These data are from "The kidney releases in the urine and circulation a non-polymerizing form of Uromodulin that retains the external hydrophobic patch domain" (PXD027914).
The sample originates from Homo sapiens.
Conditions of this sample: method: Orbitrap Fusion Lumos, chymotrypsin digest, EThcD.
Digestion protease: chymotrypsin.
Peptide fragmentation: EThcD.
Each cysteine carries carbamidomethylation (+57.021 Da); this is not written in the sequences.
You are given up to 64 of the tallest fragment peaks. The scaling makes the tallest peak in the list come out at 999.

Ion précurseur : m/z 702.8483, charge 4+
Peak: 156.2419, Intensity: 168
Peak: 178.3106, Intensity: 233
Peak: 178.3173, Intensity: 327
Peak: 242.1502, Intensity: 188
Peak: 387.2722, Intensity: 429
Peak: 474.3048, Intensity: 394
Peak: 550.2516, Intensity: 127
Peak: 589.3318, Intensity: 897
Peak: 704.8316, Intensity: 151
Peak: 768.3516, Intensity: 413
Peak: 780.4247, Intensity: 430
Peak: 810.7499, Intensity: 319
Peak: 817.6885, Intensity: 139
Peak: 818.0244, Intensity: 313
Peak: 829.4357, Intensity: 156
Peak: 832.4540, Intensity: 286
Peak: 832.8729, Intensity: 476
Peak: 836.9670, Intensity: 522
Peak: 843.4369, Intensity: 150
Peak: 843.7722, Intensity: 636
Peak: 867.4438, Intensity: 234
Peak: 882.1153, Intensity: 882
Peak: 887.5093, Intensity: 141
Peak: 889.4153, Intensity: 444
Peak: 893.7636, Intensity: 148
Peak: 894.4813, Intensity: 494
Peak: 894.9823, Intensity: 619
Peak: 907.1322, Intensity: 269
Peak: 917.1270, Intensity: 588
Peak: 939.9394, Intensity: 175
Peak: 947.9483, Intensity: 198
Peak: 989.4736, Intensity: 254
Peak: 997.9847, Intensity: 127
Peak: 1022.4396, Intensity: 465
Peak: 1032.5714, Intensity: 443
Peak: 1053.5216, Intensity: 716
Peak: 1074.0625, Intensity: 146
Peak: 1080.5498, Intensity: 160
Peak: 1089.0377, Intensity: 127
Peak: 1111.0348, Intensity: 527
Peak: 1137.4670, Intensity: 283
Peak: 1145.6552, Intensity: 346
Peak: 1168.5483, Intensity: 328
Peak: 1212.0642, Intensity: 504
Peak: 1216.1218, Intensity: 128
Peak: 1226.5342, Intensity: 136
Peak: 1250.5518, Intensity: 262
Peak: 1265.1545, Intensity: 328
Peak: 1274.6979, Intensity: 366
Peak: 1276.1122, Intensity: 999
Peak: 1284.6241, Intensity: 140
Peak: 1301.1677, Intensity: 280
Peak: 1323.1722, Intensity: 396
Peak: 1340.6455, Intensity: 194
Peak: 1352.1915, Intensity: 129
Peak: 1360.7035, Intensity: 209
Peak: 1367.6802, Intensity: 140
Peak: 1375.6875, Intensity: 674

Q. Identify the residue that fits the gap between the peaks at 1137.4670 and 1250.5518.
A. They sit 113.0848 apart, and that matches leucine or isoleucine (L/I) (residue mass 113.0841).

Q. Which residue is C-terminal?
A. Tyrosine [Y].

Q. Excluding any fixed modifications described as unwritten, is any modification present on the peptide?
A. No, none.

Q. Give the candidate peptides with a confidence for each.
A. IQKSDDKVTLEERLDKACEPGVDY (confidence 99%)

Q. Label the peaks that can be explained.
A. 1276.1122: z22 2+; 589.3318: c5; 882.1153: c23 3+; 1053.5216: z18 2+; 843.7722: c22 3+; 894.9823: c15 2+ isotope; 1111.0348: z19 2+; 836.9670: c14 2+; 1212.0642: z21 2+; 894.4813: c15 2+; 832.8729: z14 2+; 1022.4396: z9; 889.4153: z15 2+; 1032.5714: c9; 780.4247: c13 2+; 387.2722: c3; 768.3516: z13 2+; 474.3048: c4; 1274.6979: c11; 1145.6552: c10; 1265.1545: c22 2+; 1168.5483: z20 2+; 810.7499: c21 3+; 832.4540: c7; 1137.4670: z10; 1250.5518: z11; 989.4736: z17 2+; 947.9483: y16 2+; 242.1502: b2; 939.9394: z16 2+; 893.7636: z23 3+; 1074.0625: c18 2+; 550.2516: y5